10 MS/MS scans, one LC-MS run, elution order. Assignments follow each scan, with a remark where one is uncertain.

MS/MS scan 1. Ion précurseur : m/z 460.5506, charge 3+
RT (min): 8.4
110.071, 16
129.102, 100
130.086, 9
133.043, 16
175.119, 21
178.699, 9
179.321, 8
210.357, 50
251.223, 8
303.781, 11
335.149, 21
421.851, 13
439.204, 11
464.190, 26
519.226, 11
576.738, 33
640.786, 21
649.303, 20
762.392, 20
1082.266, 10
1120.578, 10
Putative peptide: VKDDC[+57.0215]LK[+57.0215]EC[+57.0215]R (fair, 75%); alternatively other (speculative, 25%)
Observed mass: 1378.630 Da
Labelled peaks:
133.043  immonium C(cam)
175.119  y1
335.149  y2
464.190  y3
519.226  y7++
576.738  y8++
640.786  y9++
649.303  y4
762.392  y5

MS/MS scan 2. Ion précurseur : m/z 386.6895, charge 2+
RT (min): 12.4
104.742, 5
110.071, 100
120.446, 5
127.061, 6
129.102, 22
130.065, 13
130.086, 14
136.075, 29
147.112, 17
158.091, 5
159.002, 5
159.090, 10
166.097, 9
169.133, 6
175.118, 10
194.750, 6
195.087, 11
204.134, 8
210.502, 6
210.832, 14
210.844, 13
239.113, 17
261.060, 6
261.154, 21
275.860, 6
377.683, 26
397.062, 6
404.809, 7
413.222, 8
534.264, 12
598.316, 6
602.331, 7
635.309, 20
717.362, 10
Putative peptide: HTSWGGK (firm, 98%)
Elemental formula: C34H49N11O10; Theoretical neutral mass: 771.3664 Da; Explained intensity: 57%; Observed mass: 771.364 Da
Labelled peaks:
110.071  immonium H
129.102  y1-H2O
130.086  y1-NH3
147.112  y1
159.090  immonium W
204.134  y2
239.113  b2
261.154  y3
377.683  parent-H2O++
534.264  y5
635.309  y6

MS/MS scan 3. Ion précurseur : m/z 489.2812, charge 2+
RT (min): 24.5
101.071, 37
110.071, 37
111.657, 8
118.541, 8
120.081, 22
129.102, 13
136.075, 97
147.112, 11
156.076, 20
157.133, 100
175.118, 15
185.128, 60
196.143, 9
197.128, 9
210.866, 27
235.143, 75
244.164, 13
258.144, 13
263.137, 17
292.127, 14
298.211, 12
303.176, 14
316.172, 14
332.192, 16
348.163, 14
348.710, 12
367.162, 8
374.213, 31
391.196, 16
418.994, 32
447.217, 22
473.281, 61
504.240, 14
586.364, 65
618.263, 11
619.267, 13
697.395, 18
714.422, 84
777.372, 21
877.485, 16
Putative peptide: VYQIVAQR via the M+1 peak (firm, 99%)
Elemental formula: C44H73N13O12; Theoretical neutral mass: 975.5502 Da; Explained intensity: 51%; Observed mass: 976.548 Da (M+1 peak)
Labelled peaks:
101.071  immonium Q
136.075  immonium Y
175.118  y1
235.143  a2
263.137  b2
292.127  int. YQ
303.176  y2
374.213  y3
391.196  b3
473.281  y4
586.364  y5
697.395  y6-NH3
714.422  y6
877.485  y7

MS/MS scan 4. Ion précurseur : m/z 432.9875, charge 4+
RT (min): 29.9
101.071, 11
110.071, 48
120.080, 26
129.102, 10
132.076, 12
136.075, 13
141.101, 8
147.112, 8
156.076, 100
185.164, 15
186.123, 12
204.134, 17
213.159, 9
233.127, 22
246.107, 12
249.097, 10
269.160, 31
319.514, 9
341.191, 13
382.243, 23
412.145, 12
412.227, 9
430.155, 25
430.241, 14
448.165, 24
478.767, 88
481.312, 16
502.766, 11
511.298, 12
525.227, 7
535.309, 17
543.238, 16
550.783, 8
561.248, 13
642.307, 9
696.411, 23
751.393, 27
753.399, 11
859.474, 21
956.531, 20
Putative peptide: SGTSDIVLPHK[+57.0215]VPHGK (tentative, 50%); alternatively SGTSDIVLPH[+57.0215]KVPHGK (speculative, 25%); alternatively other (speculative, 25%)
Observed mass: 1727.921 Da
Labelled peaks (best match):
110.071  immonium H
129.102  y1-H2O
147.112  y1
185.164  int. IV-CO
186.123  y2-H2O
204.134  y2
213.159  int. IV
246.107  b3
269.160  y5++
319.514  y8+++
341.191  y3
382.243  int. K[+57.0215]VP
430.155  b5-H2O
430.241  y7++
448.165  b5
478.767  y8++
535.309  y9++
543.238  b6-H2O
561.248  b6
642.307  b7-H2O
859.474  y7
956.531  y8

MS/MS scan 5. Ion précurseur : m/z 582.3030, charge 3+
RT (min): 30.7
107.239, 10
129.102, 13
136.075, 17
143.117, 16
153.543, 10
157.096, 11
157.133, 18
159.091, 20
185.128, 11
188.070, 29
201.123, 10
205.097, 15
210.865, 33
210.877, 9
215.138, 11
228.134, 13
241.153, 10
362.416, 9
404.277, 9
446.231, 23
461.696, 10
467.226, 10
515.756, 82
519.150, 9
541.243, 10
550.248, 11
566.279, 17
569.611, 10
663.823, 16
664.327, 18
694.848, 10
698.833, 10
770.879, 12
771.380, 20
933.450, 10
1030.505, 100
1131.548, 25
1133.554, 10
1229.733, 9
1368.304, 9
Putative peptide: VGISSGLTPGK[+57.0215]MNPSSR (speculative, 35%); alternatively VGISSGLTPGKM[+57.0215]NPSSR (speculative, 5%); alternatively other (tentative, 60%)
Observed mass: 1743.887 Da
Labelled peaks (best match):
129.102  a2
157.096  b2
201.123  int. IS
215.138  int. LT
446.231  y4
467.226  y8++
515.756  y9++
566.279  y10++
694.848  y13++
933.450  y8
1030.505  y9
1131.548  y10

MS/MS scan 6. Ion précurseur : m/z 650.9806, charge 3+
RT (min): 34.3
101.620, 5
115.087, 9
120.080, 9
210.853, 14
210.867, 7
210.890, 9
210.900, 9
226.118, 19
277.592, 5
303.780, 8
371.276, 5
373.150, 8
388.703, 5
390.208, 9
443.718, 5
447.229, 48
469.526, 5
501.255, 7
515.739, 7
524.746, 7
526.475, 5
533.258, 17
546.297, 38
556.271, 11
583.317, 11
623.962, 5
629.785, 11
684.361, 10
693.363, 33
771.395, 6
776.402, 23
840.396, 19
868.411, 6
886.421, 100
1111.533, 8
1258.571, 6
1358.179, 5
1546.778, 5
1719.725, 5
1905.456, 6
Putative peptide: RPSE[+14.0157]LSSDPQM[+15.9949]FVGGASR (speculative, 15%); alternatively R[+14.0157]PSELSSDPQM[+15.9949]FVGGASR (speculative, 10%); alternatively other (fair, 75%)
Observed mass: 1949.920 Da
Labelled peaks (best match):
120.080  immonium F
226.118  int. PQ
373.150  int. PQM[+15.9949]
390.208  y4
443.718  b8++
447.229  y5
524.746  y10-NH3++
533.258  y10++
546.297  y6
556.271  b10++
629.785  b11++
684.361  b6
693.363  y7
771.395  b7
776.402  y8-CH4SO
840.396  y8
868.411  b8-H2O
886.421  b8
1111.533  b10
1258.571  b11

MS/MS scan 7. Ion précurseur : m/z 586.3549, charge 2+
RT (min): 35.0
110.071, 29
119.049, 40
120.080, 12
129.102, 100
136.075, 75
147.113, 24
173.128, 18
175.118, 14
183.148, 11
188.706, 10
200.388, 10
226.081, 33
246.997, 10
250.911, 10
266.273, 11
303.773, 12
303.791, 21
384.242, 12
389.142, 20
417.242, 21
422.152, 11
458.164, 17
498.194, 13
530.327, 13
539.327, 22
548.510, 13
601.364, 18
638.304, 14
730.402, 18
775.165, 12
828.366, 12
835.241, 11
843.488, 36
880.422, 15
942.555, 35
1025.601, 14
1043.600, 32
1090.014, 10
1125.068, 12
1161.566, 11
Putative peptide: KTVLEALGNVK (firm, 99%)
Elemental formula: C52H94N14O16; Theoretical neutral mass: 1170.6972 Da; Explained intensity: 37%; Observed mass: 1170.695 Da
Labelled peaks:
129.102  y1-H2O
147.113  y1
417.242  y4
530.327  y5
601.364  y6
730.402  y7
843.488  y8
942.555  y9
1025.601  b10
1043.600  y10

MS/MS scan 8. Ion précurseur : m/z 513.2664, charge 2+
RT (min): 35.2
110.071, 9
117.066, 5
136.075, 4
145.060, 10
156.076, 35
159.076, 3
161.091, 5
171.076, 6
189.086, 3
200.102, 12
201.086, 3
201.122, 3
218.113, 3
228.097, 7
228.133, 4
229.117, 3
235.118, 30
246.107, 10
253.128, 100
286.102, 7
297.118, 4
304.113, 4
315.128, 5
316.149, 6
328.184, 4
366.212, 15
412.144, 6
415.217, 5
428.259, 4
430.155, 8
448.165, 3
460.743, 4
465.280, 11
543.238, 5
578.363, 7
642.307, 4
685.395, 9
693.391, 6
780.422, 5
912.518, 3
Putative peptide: SGTSDIVLPH (firm, 99%)
Elemental formula: C44H72N12O16; Theoretical neutral mass: 1024.5189 Da; Explained intensity: 87%; Observed mass: 1024.518 Da
Labelled peaks:
110.071  immonium H
117.066  a2
145.060  b2
156.076  y1
159.076  int. GT
161.091  int. TS-CO
171.076  int. TS-H2O
189.086  int. TS
201.122  int. DI-CO
218.113  a3
228.097  b3-H2O
229.117  int. DI
235.118  y2-H2O
246.107  b3
253.128  y2
286.102  int. TSD-H2O
304.113  int. TSD
315.128  b4-H2O
316.149  int. SDI
328.184  int. DIV
366.212  y3
415.217  int. SDIV
430.155  b5-H2O
448.165  b5
460.743  y9-H2O++
465.280  y4
543.238  b6-H2O
578.363  y5
642.307  b7-H2O
693.391  y6
780.422  y7

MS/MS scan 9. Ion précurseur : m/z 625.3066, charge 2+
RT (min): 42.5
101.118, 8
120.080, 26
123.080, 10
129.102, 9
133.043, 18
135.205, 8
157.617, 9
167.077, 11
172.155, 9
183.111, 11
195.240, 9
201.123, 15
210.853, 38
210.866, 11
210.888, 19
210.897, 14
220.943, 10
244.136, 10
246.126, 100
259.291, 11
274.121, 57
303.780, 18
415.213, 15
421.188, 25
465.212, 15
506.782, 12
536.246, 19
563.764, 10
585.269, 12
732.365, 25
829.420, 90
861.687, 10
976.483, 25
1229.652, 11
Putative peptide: C[+57.0215]LFPPVAGTC[+57.0215]K (firm, 99%)
Elemental formula: C55H88N14O15S2; Theoretical neutral mass: 1248.5995 Da; Explained intensity: 60%; Observed mass: 1248.599 Da
Labelled peaks:
120.080  immonium F
129.102  y1-H2O
133.043  a1
246.126  a2
274.121  b2
415.213  y8++
421.188  b3
465.212  y4
536.246  y5
732.365  y7
829.420  y8
976.483  y9

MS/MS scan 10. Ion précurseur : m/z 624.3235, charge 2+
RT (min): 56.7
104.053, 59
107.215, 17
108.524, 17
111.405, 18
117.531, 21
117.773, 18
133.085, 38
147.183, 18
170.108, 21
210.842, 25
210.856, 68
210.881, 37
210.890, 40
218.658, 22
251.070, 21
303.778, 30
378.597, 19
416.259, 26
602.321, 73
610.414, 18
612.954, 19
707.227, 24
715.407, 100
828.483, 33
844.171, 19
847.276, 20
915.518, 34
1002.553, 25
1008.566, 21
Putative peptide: GGMSSIIAN[+0.9840]LQR (good, 95%)
Elemental formula: C51H90N16O18S; Theoretical neutral mass: 1246.6340 Da; Explained intensity: 39%; Observed mass: 1246.632 Da
Labelled peaks:
104.053  immonium M
416.259  y3
602.321  y5
715.407  y6
828.483  y7
915.518  y8
1002.553  y9

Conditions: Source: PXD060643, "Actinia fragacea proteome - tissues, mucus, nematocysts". In terms of species, the sample is from Actinia fragacea. The proteins were cleaved with trypsin. Instrument and fragmentation method: Q Exactive HF, HCD.